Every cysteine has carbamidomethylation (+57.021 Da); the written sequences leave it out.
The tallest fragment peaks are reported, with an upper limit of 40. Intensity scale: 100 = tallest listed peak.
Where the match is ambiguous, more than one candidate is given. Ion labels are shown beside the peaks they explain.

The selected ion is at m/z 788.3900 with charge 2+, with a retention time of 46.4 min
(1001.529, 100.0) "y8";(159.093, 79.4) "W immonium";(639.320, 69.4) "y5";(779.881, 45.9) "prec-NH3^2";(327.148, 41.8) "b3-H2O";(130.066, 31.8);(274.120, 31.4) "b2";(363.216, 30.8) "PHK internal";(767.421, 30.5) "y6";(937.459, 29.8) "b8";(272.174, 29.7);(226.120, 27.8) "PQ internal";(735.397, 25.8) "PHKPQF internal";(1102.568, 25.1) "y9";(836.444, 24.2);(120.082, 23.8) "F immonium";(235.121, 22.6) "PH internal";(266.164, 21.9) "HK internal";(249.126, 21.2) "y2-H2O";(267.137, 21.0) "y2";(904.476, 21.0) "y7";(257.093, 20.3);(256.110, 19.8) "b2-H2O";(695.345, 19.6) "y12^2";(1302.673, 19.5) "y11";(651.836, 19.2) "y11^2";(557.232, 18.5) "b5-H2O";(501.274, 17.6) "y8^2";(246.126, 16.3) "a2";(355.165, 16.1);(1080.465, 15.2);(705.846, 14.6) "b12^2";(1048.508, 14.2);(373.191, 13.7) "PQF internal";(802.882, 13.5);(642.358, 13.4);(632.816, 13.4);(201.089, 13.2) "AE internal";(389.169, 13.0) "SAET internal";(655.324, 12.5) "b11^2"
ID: WSAETPHKPQFTF
Conf.: confident
Other contenders: -
Precursor neutral mass: 1574.765 Da
Order taken from the database: A3-E4, P9-F11

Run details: Sample source (organism): Homo sapiens. Method used for fragmentation: HCD.